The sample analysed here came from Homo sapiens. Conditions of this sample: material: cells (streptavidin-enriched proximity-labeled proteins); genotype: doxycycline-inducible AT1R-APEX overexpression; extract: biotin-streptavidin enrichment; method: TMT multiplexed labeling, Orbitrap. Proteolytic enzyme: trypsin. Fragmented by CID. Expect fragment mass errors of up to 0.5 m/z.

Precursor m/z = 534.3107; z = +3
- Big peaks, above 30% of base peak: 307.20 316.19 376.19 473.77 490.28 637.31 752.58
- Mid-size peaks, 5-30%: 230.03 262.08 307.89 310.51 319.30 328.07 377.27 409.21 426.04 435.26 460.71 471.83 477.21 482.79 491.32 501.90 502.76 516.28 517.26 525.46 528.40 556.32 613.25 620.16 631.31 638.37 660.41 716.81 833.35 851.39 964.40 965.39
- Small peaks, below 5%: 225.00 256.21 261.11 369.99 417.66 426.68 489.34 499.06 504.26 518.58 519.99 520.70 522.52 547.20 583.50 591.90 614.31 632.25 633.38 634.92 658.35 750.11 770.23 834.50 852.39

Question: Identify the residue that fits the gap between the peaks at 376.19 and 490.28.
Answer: A gap of 114.09 fits asparagine (N), residue mass 114.04.

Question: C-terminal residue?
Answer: K = lysine.

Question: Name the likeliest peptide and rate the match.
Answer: [TMT6plex]-MEIFTLFNK[TMT6plex] (confidence 90%)

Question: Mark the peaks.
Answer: y3++ 319.30 | y1 376.19 | y1 13C 377.27 | b5++ or y5++ 426.04 | b6-H2O++ 473.77 | b6++ 482.79 | y2 490.28 | y2 13C 491.32 | precursor-H2O+++ 528.40 | y7++ or b7++ 556.32 | b8++ 613.25 | y3 637.31 | y3 13C 638.37 | b5 or y5 851.39 | b6 964.40 | b6 13C 965.39

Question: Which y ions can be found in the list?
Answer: y1, y2 and y3.

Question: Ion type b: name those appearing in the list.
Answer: b6 and b8.

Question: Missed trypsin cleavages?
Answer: There are none.

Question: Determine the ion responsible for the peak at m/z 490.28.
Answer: The ion observed at m/z 490.28 is y2. It represents the last 2 residues (NK), charge 1+.